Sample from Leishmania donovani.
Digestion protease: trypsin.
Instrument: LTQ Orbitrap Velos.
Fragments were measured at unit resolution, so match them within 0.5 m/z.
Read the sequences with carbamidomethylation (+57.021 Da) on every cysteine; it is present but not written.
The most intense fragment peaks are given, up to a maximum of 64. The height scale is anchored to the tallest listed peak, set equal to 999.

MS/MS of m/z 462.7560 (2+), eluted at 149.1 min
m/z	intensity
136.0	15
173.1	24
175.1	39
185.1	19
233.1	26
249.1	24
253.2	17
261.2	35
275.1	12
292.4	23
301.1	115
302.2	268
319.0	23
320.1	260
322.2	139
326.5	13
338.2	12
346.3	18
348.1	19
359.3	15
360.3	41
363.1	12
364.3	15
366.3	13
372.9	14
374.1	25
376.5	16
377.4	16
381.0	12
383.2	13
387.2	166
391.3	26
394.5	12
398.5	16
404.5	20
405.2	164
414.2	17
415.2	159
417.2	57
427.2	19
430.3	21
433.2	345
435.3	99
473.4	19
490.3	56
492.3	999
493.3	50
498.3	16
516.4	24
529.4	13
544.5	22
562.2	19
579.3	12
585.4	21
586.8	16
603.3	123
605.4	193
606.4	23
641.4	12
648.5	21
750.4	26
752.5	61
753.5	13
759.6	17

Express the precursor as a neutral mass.
923.497 Da, the result of (m/z minus 1.00728) times 2.

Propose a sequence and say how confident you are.
#1 GDFIGLFR (prob. 99%)

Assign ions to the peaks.
b2	173.1
y1	175.1
b3-H2O	302.2
b3	320.1
y2	322.2
a4	405.2
b4-H2O	415.2
y3-H2O	417.2
b4	433.2
y3	435.3
b5	490.3
y4	492.3
y4 13C	493.3
b6-H2O	585.4
b6	603.3
y5	605.4
y5 13C	606.4
b7	750.4
y6	752.5
y6 13C	753.5

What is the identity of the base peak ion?
The ion y4 gives the peak at m/z 492.3; it corresponds to the last 4 residues (GLFR), charge 1+.

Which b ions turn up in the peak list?
b2, b3, b4, b5, b6 and b7.

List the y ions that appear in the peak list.
y1, y2, y3, y4, y5 and y6.